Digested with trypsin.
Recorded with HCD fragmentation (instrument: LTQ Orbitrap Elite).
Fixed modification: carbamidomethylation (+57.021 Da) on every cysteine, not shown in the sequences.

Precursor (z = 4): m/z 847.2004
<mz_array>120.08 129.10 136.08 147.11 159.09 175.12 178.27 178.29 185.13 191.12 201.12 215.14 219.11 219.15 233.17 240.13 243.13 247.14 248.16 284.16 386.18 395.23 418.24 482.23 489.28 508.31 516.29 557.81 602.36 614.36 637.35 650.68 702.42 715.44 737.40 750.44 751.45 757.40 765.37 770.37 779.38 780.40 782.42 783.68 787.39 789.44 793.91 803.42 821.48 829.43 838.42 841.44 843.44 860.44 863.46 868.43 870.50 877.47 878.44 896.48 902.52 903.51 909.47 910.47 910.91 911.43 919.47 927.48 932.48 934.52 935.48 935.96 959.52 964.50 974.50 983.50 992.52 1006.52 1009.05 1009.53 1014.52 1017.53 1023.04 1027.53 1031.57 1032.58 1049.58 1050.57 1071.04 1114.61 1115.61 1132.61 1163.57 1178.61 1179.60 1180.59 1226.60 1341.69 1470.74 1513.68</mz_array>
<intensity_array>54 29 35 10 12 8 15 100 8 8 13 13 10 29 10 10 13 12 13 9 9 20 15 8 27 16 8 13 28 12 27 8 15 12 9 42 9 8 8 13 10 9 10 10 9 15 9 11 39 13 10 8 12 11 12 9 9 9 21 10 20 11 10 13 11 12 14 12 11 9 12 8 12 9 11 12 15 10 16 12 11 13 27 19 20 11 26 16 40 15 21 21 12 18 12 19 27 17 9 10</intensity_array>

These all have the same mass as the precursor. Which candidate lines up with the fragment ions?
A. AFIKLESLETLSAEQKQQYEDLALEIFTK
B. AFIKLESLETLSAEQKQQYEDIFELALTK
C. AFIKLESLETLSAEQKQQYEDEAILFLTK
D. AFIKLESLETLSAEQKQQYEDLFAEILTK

A fits best.

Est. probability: 0.99
What each peak is: 120.08 F immonium; 129.10 y1-H2O; 136.08 Y immonium; 147.11 y1; 185.13 int LA; 191.12 a2; 201.12 int SL; 215.14 int TL; 219.11 b2; 243.13 int LE; 248.16 y2; 395.23 y3; 508.31 y4; 516.29 b9^2+; 557.81 b10-H2O^2+; 614.36 b11-H2O^2+; 637.35 y5; 702.42 b6; 750.44 y6; 789.44 b7; 821.48 y7; 863.46 y14^2+; 902.52 b8; 927.48 y15^2+; 983.50 y16-NH3^2+; 1014.52 b18-NH3^2+; 1023.04 b18^2+; 1027.53 y17^2+; 1031.57 b9; 1049.58 y9; 1071.04 y18^2+; 1114.61 b10-H2O; 1115.61 b10-NH3; 1132.61 b10; 1178.61 y10; 1226.60 b21^2+; 1341.69 y11